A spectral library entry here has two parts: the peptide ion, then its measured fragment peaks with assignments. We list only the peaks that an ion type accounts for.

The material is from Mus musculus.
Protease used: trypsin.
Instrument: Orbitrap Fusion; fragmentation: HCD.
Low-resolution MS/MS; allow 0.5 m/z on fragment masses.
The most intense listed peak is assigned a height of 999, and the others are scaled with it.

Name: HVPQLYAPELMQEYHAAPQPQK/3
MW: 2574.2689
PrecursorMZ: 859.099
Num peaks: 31
129.1 31 y1-H2O
136.1 30 Y immonium
138.1 33 y2++
209.1 935 a2
237.1 878 b2
372.2 266 y3
373.2 40 y3 iso1
438.9 45 y8++
597.4 158 y5
598.4 49 y5 iso1
668.4 85 y6
669.4 29 y6 iso1
738.4 32 b6
739.4 77 y7
740.4 34 y7 iso1
780.6 151 y20+++
809.4 58 b7
876.5 81 y8
884.2 272 y15++
919.7 146 y16++
1001.2 124 y17++
1039.6 46 y9
1040.6 35 y9 iso1
1057.8 153 y18++
1102.8 45 b19++
1170.4 999 y20++
1219.8 28 y21++
1296.7 34 y11
1427.7 27 y12
1766.8 49 y15
1767.9 33 y15 iso1
Posterior probability: 99%

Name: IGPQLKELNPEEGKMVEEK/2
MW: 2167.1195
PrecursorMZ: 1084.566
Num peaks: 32
129.1 249 y1-H2O
258.1 141 y2-H2O
276.2 145 y2
368.3 135 a4
387.2 134 y3-H2O
396.2 337 b4
405.2 229 y3
481.3 223 a5
492.3 84 b5-NH3
504.2 126 y4
509.4 325 b5
510.3 111 b5 iso1
635.3 205 y5
637.4 206 b6
746.5 143 y6-NH3
766.6 334 y13++ or b7
879.5 333 b8
882.6 226 b16++
947.3 379 b17++
993.6 572 b9
994.6 264 b9 iso1
999.9 678 y17++
1011.8 449 b18++
1075.9 999 precursor-H2O++
1175.6 772 y10
1176.6 319 y10 iso1
1219.7 152 b11
1289.7 285 y11
1290.7 219 y11 iso1
1348.8 166 b12
1349.7 102 b12 iso1
1402.7 123 y12
Posterior probability: 99%

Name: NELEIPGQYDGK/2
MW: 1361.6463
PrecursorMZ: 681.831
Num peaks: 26
129.1 225 y1-H2O
136.0 92 Y immonium
216.1 225 a2
226.1 117 b2-H2O
244.1 450 b2
329.2 53 a3
340.1 64 b3-NH3
357.2 321 b3
358.2 66 b3 iso1
469.3 77 b4-NH3
482.2 93 y4
486.2 254 b4
487.2 57 b4 iso1
560.3 57 y10++
599.3 57 b5
667.3 87 y6
672.7 82 precursor-H2O++
746.4 105 y7-H2O
764.4 999 y7
765.4 394 y7 iso1
877.5 174 y8
878.4 90 y8 iso1
1006.5 115 y9
1007.4 78 y9 iso1
1119.6 176 y10
1120.6 92 y10 iso1
Posterior probability: 99%